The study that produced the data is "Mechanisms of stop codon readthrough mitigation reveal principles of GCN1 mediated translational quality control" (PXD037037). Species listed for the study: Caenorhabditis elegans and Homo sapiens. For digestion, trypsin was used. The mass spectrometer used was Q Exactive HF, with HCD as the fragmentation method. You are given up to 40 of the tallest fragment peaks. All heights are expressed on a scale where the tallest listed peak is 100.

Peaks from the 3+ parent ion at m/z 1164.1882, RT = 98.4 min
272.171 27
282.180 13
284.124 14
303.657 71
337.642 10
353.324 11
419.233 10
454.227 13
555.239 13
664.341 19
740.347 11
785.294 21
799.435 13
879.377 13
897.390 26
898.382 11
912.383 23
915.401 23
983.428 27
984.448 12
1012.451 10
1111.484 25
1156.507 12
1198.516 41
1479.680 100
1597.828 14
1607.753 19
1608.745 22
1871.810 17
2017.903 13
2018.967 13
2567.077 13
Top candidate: no confident match